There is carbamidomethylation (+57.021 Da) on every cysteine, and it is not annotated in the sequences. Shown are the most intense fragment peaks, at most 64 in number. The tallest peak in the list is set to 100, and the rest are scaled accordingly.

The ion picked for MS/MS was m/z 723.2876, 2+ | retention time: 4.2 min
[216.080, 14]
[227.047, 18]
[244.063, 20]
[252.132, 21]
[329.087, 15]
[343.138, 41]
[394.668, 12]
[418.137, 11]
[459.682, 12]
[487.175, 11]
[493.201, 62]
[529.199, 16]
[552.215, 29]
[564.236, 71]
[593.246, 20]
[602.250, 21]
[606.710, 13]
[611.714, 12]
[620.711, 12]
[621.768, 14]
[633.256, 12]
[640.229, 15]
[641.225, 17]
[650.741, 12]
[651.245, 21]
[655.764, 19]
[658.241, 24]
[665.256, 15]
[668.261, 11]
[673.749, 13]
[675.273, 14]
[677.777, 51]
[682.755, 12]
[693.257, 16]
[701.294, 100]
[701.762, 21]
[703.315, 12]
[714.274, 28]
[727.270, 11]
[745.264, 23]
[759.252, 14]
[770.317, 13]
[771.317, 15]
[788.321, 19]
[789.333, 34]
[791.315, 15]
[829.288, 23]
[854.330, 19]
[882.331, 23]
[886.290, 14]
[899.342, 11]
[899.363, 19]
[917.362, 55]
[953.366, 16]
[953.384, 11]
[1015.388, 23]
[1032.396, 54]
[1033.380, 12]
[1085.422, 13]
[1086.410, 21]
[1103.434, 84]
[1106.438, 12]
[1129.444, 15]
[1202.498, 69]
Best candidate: T[Dehydrated]CVADESHAGCEK (90%)
Modified residues: dehydration on T1 | Chemical formula: C56H88N18O23S2 | Monoisotopic mass: 1444.5711 Da | Precursor neutral mass: 1444.561 Da | Stretches of unproven order: T1-C2, G10-K13
Explained peaks: 216.080 = a2, 343.138 = b3, 394.668 = y7++, 493.201 = y4, 529.199 = b5, 552.215 = y10++, 564.236 = y5, 593.246 = y11-NH3++, 640.229 = b6-H2O, 641.225 = b12-H2O++, 658.241 = b6, 701.294 = y6, 714.274 = p-H2O++, 727.270 = b7-H2O, 745.264 = b7, 770.317 = y7-H2O, 788.321 = y7, 854.330 = a8, 882.331 = b8, 899.363 = y8-H2O, 917.362 = y8, 953.366 = b9, 1032.396 = y9, 1085.422 = y10-H2O, 1086.410 = y10-NH3, 1103.434 = y10, 1202.498 = y11

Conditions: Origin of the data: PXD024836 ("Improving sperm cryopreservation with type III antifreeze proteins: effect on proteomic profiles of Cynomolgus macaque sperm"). The study asks how antifreeze protein III (AFP III) protects cynomolgus macaque sperm during cryopreservation. Sperm proteomes of three groups were compared: fresh sperm, sperm frozen-thawed without AFP III, and sperm frozen-thawed with 0.1 µg/ml AFP III. Washed sperm were sonicated in lysis buffer, and protein was quantified by BCA and digested with trypsin. Peptides were separated on a 25 cm C18 column with a nanoElute UHPLC and analysed label-free on a timsTOF Pro in PASEF mode. Experimental condition: organism: Macaca fascicularis; material: sperm. Digestion was done with trypsin. Tandem mass spectra were obtained on timsTOF Pro.